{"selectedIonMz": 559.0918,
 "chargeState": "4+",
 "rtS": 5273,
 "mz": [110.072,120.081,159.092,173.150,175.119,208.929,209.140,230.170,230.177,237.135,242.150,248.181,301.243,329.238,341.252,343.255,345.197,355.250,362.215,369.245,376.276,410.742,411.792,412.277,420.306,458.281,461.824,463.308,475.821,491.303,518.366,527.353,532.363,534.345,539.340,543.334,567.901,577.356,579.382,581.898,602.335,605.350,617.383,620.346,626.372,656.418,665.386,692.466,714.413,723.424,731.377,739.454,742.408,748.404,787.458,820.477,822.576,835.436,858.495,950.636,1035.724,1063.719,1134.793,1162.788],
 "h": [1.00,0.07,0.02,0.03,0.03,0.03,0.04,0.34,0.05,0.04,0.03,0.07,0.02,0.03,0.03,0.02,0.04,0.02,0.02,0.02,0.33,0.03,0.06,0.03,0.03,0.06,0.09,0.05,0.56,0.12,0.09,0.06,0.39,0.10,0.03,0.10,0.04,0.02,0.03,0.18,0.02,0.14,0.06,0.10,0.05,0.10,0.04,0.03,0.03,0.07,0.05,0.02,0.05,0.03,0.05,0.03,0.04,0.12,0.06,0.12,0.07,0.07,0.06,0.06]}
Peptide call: (tmt)-RPLILQLVHVSQEDK(tmt) - 99%
Modifications: a TMT 6/10/11-plex tag on the N-terminus and a TMT 6/10/11-plex tag on K15
Precursor error: +0.9 ppm
Explained intensity: 67%
Cleavages seen: 10 of 14
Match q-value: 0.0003
Precursor neutral mass: 2232.338 Da
Residues the ladder does not order: R1-I4, H9-V10
Peaks accounted for: imm(H) 110.072 | b6^2 475.821 | b7^2 532.363 | cleaved tag 230.170 | y1 376.276 | b8^2 581.898 | y5 835.436 | y2 491.303 | b6 950.636 | y3 620.346 | a7 1035.724 | b7 1063.719 | b8 1162.788 | a8 1134.793 | b5^2 411.792 | y4-NH3 731.377 | b5 822.576 | VH-CO internal 209.140 | VH internal 237.135 | b3-NH3 579.382 | y4 748.404 | b4-NH3 692.466 | LQ internal 242.150 | y3-H2O 602.335 | b4^2 355.250

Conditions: The origin of the sample is Homo sapiens. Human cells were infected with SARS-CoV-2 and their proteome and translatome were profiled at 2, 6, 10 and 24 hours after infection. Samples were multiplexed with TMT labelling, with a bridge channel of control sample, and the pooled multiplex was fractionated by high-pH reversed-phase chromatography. Conditions of this sample: run type: fraction series; material: cells; fraction: 8. The protease used was trypsin. Fragmentation: HCD; instrument: Q Exactive HF.